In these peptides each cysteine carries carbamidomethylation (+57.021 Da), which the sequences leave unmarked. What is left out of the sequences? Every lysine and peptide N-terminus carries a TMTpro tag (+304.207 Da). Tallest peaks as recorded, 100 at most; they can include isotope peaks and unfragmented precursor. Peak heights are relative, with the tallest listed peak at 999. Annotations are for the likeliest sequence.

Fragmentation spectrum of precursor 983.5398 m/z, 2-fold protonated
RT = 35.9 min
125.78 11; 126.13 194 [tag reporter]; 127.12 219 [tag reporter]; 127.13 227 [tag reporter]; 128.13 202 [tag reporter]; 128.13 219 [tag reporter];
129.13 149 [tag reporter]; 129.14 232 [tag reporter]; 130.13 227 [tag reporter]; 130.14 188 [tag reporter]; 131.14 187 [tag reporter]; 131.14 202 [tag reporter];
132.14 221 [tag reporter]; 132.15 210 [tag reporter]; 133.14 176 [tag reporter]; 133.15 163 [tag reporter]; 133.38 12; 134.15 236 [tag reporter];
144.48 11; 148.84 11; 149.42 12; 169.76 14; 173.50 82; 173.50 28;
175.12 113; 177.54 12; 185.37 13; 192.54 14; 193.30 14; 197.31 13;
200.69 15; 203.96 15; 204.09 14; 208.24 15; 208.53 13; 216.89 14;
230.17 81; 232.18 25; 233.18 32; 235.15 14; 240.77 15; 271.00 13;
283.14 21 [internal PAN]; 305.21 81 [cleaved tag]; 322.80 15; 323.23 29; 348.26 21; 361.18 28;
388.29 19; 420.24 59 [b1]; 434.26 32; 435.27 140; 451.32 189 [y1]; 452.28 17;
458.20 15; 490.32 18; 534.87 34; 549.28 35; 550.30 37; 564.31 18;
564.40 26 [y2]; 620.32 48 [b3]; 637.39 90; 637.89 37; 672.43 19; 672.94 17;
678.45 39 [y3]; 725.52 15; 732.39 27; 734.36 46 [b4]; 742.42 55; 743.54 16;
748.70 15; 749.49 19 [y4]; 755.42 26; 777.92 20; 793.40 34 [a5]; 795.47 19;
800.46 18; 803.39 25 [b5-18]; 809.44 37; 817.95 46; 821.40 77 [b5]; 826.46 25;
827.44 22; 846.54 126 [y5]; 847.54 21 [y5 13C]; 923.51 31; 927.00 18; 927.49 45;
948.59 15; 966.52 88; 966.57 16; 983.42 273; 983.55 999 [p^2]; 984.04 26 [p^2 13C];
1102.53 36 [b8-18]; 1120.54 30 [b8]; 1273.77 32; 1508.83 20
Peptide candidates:
1) DAENSPTTPANLK | 98%
Theoretical neutral mass: 1965.0664 Da | Error: -0.7 ppm | Source protein: Breast carcinoma-amplified sequence 1 homolog (Bcas1, Q3ZB98) | Species: Rattus norvegicus | Neutral mass: 1965.065 Da | Residues whose order the peaks leave open: A2-E3, P6-T8

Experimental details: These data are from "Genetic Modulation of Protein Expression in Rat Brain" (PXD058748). Source species: Rattus norvegicus. Sample conditions: material: whole brain. Cleaved with trypsin. The instrument in this experiment was Orbitrap Fusion; ions were fragmented by HCD.